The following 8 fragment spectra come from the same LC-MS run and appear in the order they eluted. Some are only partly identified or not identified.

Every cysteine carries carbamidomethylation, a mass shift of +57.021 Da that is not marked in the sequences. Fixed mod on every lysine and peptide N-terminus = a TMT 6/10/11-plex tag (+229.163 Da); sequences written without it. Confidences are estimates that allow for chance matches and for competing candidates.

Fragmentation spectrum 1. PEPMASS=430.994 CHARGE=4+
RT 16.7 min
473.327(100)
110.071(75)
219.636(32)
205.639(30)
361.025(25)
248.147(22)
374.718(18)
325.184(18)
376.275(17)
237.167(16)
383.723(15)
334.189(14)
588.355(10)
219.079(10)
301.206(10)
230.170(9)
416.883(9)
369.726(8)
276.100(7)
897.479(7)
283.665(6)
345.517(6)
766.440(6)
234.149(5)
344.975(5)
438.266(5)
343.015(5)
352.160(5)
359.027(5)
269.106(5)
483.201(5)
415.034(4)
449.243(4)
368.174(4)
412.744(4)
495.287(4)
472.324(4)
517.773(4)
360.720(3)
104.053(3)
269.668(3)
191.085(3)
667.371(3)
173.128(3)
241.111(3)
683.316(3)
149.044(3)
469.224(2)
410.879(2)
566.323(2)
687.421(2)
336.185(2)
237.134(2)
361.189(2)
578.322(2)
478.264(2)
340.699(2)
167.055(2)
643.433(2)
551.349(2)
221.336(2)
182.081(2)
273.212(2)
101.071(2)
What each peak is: y1 +K at 376.275 | y2 +P at 473.327 | y2^2+ at 237.167 | y3 +D at 588.355 | y4 +V at 687.421 | y5^2+ +H at 412.744 | y6^2+ +M at 478.264 | y8^2+ +TV at 578.322 | b1 +A at 301.206 | b2 +H at 438.266 | b2^2+ at 219.636 | b3 +G at 495.287 | b3^2+ at 248.147 | b4 +A at 566.323 | b4^2+ at 283.665 | b5 +T at 667.371 | b5^2+ at 334.189 | b6 +V at 766.440 | b6^2+ at 383.723 | b7 +M at 897.479 | b7^2+ at 449.243 | b8^2+ +H at 517.773 | b8^3+ at 345.517 | b10^3+ +VD at 416.883 | b5-H2O^2+ at 325.184 | b6-H2O^2+ at 374.718 | a1 at 273.212 | int(HV) at 237.134 | int(MH-CO) at 241.111 | int(MH) at 269.106 | int(HVD) at 352.160 | int(VMH) at 368.174 | int(TVMH) at 469.224 | int(MHVD) at 483.201 | immonium M at 104.053 | immonium H at 110.071 | tag ion at 230.170
Leading candidate: AHGATVMHVDPK
Match probability: 0.99
Monoisotopic mass: 1719.9496 Da
Matched intensity: 75%

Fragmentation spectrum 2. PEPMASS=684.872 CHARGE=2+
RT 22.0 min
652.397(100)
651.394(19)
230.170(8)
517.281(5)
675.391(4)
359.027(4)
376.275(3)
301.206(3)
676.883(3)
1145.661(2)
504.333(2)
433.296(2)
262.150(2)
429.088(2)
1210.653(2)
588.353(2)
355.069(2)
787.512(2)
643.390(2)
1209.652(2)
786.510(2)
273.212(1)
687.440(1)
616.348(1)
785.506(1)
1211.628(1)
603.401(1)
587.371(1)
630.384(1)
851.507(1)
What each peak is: y2 +SR at 262.150 | tag ion at 230.170
Leading candidate: SLYVTANESR
Match probability: 0.60
Alternatives: something else, probability 0.40
Looks chimeric with: ATDVM(ox)VAGK, 2+, precursor 683.39. Ions: y1 at 376.275 | y2 at 433.296 | y3 at 504.333 | b3 at 517.281 | y4 at 603.401 | b4 at 616.348

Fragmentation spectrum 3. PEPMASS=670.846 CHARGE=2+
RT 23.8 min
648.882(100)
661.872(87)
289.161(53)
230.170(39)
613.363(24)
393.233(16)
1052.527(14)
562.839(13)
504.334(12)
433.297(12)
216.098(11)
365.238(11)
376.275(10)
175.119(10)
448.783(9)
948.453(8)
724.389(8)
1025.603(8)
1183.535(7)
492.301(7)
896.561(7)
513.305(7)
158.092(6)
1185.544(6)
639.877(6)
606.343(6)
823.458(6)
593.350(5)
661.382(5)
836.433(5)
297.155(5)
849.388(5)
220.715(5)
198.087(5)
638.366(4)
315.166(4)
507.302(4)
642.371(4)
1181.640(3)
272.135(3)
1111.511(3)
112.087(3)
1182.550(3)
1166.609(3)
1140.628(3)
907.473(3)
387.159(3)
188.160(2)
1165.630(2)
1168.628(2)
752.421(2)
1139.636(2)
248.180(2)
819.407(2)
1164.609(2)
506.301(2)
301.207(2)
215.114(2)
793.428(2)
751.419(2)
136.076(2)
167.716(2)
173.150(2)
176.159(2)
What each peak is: y1 +R at 175.119 | y3 +GG at 289.161 | y8 at 849.388 | y9 +V at 948.453 | b1 +Y at 393.233 | b2 +V at 492.301 | b3 +T at 593.350 | b4 +M at 724.389 | b5 +V at 823.458 | b7 +ND at 1052.527 | y1-NH3 at 158.092 | y2-NH3 at 215.114 | y3-NH3 at 272.135 | y4-NH3 at 387.159 | a1 at 365.238 | immonium R-NH3 at 112.087 | immonium Y at 136.076 | tag ion at 230.170
Leading candidate: YVTMVNDGGR
Match probability: 0.99
Monoisotopic mass: 1339.6757 Da
Matched intensity: 32%

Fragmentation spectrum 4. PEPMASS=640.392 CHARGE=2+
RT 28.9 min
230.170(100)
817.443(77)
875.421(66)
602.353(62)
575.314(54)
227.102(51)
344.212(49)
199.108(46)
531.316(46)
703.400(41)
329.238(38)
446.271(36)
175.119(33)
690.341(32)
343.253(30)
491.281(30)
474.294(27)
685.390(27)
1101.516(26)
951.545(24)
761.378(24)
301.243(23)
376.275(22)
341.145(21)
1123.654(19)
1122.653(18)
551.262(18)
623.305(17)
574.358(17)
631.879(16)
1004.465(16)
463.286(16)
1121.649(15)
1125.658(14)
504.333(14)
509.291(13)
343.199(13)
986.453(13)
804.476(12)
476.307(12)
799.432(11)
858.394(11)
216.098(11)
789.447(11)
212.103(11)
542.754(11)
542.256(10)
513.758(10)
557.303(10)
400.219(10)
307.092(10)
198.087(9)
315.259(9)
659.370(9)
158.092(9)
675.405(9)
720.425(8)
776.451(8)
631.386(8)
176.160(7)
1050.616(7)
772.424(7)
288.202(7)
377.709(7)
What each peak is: y1 +K at 376.275 | y2 +Q at 504.333 | y5 +SNV at 804.476 | y6 +F at 951.545 | b1 +V at 329.238 | b2 +F at 476.307 | b5 +SNV at 776.451 | b4-H2O at 659.370 | a1 at 301.243 | parent-H2O^2+ at 631.386 | parent-NH3^2+ at 631.879 | tag ion at 230.170
Leading candidate: VFSNVQK
Match probability: 0.90
Monoisotopic mass: 1278.7702 Da
Matched intensity: 20%
Looks chimeric with: LMGATNPENADEGTIR, 3+, precursor 639.99. Ions: y1 at 175.119 | y2 at 288.202 | y4 at 446.271 | b2 at 474.294 | b3 at 531.316 | y5 at 575.314 | b4 at 602.353 | y6 at 690.341 | b5 at 703.400 | y7 at 761.378 | b6 at 817.443 | y8 at 875.421 | y9 at 1004.465 | y10 at 1101.516

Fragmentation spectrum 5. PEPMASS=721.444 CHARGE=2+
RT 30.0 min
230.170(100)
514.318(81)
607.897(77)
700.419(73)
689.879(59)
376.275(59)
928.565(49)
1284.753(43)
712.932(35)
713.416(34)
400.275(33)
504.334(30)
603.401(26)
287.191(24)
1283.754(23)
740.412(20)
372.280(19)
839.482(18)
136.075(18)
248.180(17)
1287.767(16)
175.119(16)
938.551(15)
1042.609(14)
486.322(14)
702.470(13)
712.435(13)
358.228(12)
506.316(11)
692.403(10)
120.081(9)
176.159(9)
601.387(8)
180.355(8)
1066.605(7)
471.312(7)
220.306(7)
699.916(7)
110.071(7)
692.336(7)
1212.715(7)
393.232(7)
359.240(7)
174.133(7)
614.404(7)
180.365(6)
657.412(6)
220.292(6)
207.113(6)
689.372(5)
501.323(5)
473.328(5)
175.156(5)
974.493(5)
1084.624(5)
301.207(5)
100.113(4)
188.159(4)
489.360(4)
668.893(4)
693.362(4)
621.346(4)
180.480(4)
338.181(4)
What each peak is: y1 +K at 376.275 | y2 +Q at 504.334 | y3 +V at 603.401 | y4 +V at 702.470 | y6 +PE at 928.565 | y7 +N at 1042.609 | b1 +G at 287.191 | b2 +L at 400.275 | b3 +N at 514.318 | b5 +PE at 740.412 | b6 +V at 839.482 | b7 +V at 938.551 | b8 +Q at 1066.605 | a2 at 372.280 | a3 at 486.322 | parent-H2O^2+ at 712.435 | parent-NH3^2+ at 712.932 | tag ion at 230.170
Leading candidate: GLNPEVVQK
Match probability: 0.99
Monoisotopic mass: 1440.8706 Da
Matched intensity: 48%

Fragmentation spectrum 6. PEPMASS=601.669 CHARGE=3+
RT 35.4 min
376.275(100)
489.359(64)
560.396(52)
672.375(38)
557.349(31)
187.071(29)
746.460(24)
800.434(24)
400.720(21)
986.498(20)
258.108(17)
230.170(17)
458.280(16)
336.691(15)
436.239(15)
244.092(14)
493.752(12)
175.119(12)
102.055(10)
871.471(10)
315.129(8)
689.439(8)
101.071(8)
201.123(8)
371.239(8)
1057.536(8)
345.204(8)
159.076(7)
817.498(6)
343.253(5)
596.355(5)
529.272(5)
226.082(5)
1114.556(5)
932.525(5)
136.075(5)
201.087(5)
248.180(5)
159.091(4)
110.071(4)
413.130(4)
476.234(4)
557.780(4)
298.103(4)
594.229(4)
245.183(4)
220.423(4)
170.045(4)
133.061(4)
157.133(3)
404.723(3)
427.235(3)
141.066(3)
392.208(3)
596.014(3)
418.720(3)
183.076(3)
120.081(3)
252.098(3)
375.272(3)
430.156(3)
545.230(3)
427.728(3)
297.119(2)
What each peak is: y1 +K at 376.275 | y2 +L at 489.359 | y2^2+ at 245.183 | y3 +A at 560.396 | y4 +E at 689.439 | y5 +G at 746.460 | y6 +A at 817.498 | y7 +D at 932.525 | b1 +L at 343.253 | b2 +D at 458.280 | b3 +V at 557.349 | b4 +D at 672.375 | b5 +Q at 800.434 | b6 +A at 871.471 | b7 +D at 986.498 | b8 +A at 1057.536 | b9 +G at 1114.556 | int(AD-CO) at 159.076 | int(EA-H2O) at 183.076 | int(AD) at 187.071 | int(EA) at 201.087 | int(DQ) at 244.092 | int(ADA) at 258.108 | int(DQA) at 315.129 | int(DQAD) at 430.156 | immonium Q at 101.071 | immonium E at 102.055 | tag ion at 230.170
Leading candidate: LDVDQADAGEALK
Match probability: 0.99
Monoisotopic mass: 1801.9827 Da
Matched intensity: 73%

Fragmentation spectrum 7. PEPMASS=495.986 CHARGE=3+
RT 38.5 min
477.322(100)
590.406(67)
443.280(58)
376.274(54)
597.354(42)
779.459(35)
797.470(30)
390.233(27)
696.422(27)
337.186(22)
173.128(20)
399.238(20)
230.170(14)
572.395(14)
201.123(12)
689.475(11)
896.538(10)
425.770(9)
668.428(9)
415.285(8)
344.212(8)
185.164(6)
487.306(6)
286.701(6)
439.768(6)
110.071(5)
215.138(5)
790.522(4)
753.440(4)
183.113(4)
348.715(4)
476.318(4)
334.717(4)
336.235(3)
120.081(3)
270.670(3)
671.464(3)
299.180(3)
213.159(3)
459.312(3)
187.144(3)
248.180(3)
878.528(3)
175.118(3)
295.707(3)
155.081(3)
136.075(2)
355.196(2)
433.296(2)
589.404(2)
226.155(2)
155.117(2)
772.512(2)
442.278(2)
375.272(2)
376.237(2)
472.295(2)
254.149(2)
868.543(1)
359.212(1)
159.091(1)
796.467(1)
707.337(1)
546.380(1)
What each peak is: y1 +K at 376.274 | y2 +T at 477.322 | y3 +L at 590.406 | y3^2+ at 295.707 | y4 +V at 689.475 | y5 +T at 790.522 | b1 +N at 344.212 | b2 +V at 443.280 | b4 +PG at 597.354 | b5 +V at 696.422 | b6 +T at 797.470 | b7 +V at 896.538 | y2-H2O at 459.312 | y3-H2O at 572.395 | y3-H2O^2+ at 286.701 | y4-H2O at 671.464 | y4-H2O^2+ at 336.235 | y5-H2O at 772.512 | b6-H2O at 779.459 | b7-H2O at 878.528 | a2 at 415.285 | a5 at 668.428 | a7 at 868.543 | int(PG) at 155.081 | int(VT-CO) at 173.128 | int(VT-H2O) at 183.113 | int(VL-CO) at 185.164 | int(LT-CO) at 187.144 | int(VT) at 201.123 | int(VL) at 213.159 | int(LT) at 215.138 | int(VPG) at 254.149 | int(PGVT) at 355.196 | tag ion at 230.170
Leading candidate: NVPGVTVLTK
Match probability: 0.99
Monoisotopic mass: 1484.9332 Da
Matched intensity: 79%

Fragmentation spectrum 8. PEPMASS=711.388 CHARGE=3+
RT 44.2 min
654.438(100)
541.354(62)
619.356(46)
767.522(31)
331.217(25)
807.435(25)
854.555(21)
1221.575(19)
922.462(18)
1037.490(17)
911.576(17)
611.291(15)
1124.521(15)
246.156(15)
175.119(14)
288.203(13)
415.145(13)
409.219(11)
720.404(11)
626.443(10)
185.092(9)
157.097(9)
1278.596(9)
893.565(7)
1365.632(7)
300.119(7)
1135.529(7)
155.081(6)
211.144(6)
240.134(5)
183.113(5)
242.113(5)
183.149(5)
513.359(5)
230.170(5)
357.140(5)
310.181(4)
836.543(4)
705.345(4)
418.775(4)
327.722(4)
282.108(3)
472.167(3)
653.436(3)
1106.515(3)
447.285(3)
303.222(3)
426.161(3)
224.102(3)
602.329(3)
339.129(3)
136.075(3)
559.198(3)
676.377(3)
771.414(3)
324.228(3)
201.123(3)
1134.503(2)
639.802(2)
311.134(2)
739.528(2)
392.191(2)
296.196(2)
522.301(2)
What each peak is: y1 +R at 175.119 | y2 +A at 246.156 | y3 +Y at 409.219 | y4 +L at 522.301 | y5 +P at 619.356 | y5^2+ at 310.181 | y6 +T at 720.404 | y7 +S at 807.435 | y8 +D at 922.462 | y9 +D at 1037.490 | y10 +S at 1124.521 | y11 +P at 1221.575 | y11^2+ at 611.291 | y12 +G at 1278.596 | y12^2+ at 639.802 | y13 +S at 1365.632 | b1 +T at 331.217 | b3 +PL at 541.354 | b4 +I at 654.438 | b5 +I at 767.522 | b6 +S at 854.555 | b7 +G at 911.576 | y3-NH3 at 392.191 | y5-NH3 at 602.329 | y10-H2O at 1106.515 | b6-H2O at 836.543 | b7-H2O at 893.565 | a1 at 303.222 | a3 at 513.359 | a4 at 626.443 | a5 at 739.528 | int(GP) at 155.081 | int(PS-CO) at 157.097 | int(IS-H2O) at 183.113 | int(PL-CO) at 183.149 | int(PS) at 185.092 | int(IS) at 201.123 | int(PL) at 211.144 | int(SGP-H2O) at 224.102 | int(SGP) at 242.113 | int(PSD-H2O) at 282.108 | int(PSD) at 300.119 | int(PLI) at 324.228 | int(GPSD) at 357.140 | int(PSDD) at 415.145 | immonium Y at 136.075 | tag ion at 230.170
Leading candidate: TPLIISGPSDDSTPLYAR
Match probability: 0.99
Monoisotopic mass: 2131.1364 Da
Matched intensity: 90%

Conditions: organism=Oceanidesulfovibrio marinus. Experimental condition: run type: fraction series; strain: CS1; material: cells. For digestion, trypsin was used. Fragmentation by HCD; spectra measured on Q Exactive Plus.